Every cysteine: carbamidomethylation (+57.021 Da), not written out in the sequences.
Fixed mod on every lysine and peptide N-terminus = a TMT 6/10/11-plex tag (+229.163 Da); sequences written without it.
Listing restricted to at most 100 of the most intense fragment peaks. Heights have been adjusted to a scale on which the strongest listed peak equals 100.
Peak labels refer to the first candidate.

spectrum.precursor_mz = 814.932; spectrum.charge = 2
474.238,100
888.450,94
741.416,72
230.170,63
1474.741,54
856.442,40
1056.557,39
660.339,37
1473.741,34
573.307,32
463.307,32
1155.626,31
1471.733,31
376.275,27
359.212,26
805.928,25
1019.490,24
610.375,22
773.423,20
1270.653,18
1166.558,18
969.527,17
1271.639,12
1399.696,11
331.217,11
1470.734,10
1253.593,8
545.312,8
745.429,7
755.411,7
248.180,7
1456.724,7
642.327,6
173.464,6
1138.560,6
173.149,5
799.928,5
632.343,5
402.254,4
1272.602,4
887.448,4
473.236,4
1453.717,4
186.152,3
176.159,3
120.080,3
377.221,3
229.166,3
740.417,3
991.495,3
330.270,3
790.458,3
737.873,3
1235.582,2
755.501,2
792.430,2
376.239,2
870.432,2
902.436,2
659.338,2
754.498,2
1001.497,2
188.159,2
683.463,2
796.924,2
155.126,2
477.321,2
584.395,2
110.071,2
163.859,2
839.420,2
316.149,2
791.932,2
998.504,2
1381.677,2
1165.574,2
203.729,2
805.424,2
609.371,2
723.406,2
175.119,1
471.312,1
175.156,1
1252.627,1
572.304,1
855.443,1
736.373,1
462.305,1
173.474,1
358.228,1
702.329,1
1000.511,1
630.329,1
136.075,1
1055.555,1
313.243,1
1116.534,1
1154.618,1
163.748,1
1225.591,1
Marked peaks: F immonium at 120.080 | tag ion at 230.170 | internal SID at 316.149 | a1 at 331.217 | b1 at 359.212 | y1 at 376.275 | y2 at 463.307 | b2 at 474.238 | a3 at 545.312 | b3 at 573.307 | y3 at 610.375 | a4 at 632.343 | b4-H2O at 642.327 | b4 at 660.339 | y4-H2O at 723.406 | y4 at 741.416 | a5 at 745.429 | b5-H2O at 755.411 | b5 at 773.423 | precursor-H2O++ at 805.928 | y5-NH3 at 839.420 | y5 at 856.442 | b6-H2O at 870.432 | b6 at 888.450 | y6 at 969.527 | a7 at 991.495 | b7 at 1019.490 | y7 at 1056.557 | a8 at 1138.560 | y8 at 1155.626 | b8 at 1166.558 | a9 at 1225.591 | b9-H2O at 1235.582 | b9 at 1253.593 | y9 at 1270.653
Candidate: EDVSIDMFSK
Probability correct: 99%
Modifications: only the fixed ones; Explained intensity: 74%; Backbone bonds with an ion: 9 of 9; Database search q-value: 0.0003; Protein: Eukaryotic translation initiation factor 3 subunit K (CTHT_0019100, G0S2Z7); Neutral mass: 1627.849 Da

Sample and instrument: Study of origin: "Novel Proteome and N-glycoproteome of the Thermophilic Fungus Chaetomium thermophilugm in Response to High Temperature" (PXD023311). The sample analysed here came from Thermochaetoides thermophila. Sample conditions: strain: CGMCC 3.17990; material: mycelium; medium: CCM medium; time: 3 days growth; temperature: 30, 50 and 55 °C mixed in one TMT set; fraction: 13. Cleaved with trypsin. MS/MS on Q Exactive Plus, fragmentation by HCD.